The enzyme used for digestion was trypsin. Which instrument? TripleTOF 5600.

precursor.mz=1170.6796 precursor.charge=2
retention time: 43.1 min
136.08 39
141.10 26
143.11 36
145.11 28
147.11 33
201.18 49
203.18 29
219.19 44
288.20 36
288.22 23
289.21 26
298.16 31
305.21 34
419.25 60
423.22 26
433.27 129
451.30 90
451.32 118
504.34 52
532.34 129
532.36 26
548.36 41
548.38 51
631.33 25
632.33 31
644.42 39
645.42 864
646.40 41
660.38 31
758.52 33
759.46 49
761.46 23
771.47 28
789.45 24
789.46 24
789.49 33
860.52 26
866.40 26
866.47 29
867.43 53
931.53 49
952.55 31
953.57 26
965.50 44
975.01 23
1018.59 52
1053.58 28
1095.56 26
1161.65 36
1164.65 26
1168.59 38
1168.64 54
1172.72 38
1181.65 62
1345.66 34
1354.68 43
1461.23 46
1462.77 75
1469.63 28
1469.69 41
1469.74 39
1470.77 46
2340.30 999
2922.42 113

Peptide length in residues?
Peptide length = 15 residues.

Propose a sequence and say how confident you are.
(itraq8)-QVGSLYTDWDLLPPK(itraq8) (confidence 99%)

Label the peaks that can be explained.
- Imm-Y, 136.08
- b1, 433.27
- y1, 451.32
- a2, 504.34
- b2, 532.34
- y2, 548.36
- y3, 645.42
- y4, 758.52
- b5-H2O, 771.47
- b5, 789.49
- b6, 952.55
- b7, 1053.58
- parent-H2O++, 1161.65
- b8, 1168.64
- b9, 1354.68
- b10, 1469.74
- parent, 2340.30

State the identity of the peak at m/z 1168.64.
The peak at m/z 1168.64 belongs to b8, i.e. the first 8 residues (QVGSLYTD), charge 1+.

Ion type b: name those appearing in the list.
b1, b2, b5, b6, b7, b8, b9 and b10.